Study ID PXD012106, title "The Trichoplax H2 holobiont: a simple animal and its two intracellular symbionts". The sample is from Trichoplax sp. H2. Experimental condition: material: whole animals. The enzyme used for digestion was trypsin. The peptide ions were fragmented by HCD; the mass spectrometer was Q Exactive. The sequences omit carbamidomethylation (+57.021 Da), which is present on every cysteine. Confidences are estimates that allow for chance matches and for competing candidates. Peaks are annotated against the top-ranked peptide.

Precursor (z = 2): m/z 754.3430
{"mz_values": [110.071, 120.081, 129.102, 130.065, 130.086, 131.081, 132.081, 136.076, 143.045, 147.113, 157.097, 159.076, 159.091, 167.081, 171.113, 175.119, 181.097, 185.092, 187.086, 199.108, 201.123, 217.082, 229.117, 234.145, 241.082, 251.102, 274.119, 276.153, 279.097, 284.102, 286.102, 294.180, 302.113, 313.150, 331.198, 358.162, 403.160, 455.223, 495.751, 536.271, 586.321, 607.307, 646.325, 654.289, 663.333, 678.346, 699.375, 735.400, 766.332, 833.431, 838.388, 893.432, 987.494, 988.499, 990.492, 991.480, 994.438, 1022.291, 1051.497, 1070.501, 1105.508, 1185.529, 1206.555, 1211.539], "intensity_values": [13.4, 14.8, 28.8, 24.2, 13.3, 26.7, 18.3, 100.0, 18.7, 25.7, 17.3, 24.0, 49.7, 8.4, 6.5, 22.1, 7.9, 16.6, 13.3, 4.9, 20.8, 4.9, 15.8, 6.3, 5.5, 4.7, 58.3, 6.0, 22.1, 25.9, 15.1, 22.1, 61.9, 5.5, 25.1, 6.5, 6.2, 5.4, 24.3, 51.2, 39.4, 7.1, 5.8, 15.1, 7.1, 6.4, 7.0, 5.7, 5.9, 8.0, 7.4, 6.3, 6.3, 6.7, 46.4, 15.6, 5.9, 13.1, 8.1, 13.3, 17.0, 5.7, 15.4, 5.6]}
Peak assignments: 147.11 -> y1 +K, 276.15 -> y2 +E, 536.27 -> y4 +PY, 607.31 -> y5 +A, 678.35 -> y6 +A, 893.43 -> y8 +SQ, 990.49 -> y9 +P, 495.75 -> y9 2+, 1105.51 -> y10 +D, 1206.56 -> y11 +T, 302.11 -> b2 +DW, 403.16 -> b3 +T, 129.10 -> y1-H2O, 130.09 -> y1-NH3, 284.10 -> b2-H2O, 274.12 -> a2, 157.10 -> internal PS-CO, 167.08 -> internal PS-H2O, 185.09 -> internal PS, 217.08 -> internal TD, 313.15 -> internal PSQ, 455.22 -> internal PSQAA, 136.08 -> immonium Y, 159.09 -> immonium W
What it could be:
#1 DWTDPSQAAPYEK - 0.90
Modified residues: none
Elemental formula: C67H94N16O24
Intensity explained: 54%
Cleavages seen: 9 of 12
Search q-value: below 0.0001
Precursor neutral mass: 1506.671 Da